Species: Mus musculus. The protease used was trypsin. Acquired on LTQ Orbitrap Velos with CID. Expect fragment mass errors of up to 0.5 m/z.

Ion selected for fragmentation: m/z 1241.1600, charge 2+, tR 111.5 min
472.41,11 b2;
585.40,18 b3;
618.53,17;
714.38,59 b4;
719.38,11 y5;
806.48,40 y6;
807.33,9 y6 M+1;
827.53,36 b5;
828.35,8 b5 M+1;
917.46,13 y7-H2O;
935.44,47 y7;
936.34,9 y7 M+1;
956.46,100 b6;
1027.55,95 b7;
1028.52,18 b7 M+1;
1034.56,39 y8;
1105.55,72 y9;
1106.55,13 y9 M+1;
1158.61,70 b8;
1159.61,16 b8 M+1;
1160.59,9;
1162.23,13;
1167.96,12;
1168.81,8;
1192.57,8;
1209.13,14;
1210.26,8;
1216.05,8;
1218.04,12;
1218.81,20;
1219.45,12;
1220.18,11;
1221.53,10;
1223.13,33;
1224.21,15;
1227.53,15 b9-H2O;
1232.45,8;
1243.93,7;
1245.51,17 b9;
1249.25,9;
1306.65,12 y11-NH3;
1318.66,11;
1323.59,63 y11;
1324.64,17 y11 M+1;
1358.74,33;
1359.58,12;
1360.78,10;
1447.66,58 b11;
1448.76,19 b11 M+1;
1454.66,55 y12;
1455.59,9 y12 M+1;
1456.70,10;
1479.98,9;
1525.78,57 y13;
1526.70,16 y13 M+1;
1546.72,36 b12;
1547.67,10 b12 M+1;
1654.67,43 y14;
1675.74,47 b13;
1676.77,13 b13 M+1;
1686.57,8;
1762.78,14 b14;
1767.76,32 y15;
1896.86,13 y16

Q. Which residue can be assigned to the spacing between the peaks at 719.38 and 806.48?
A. They sit 87.10 apart, and that matches serine (S) (residue mass 87.03).

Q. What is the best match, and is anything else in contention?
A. [+229.1629]-ELLELEAMSMAVESTGNAK[+229.1629]
Certainty: 99%

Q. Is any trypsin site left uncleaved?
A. Zero.

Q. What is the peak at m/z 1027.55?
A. The ion b7 gives the peak at m/z 1027.55; it corresponds to the first 7 residues (ELLELEA), charge 1+.

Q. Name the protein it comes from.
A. Major vault protein (Mvp, Q9EQK5), residues 705 to 723.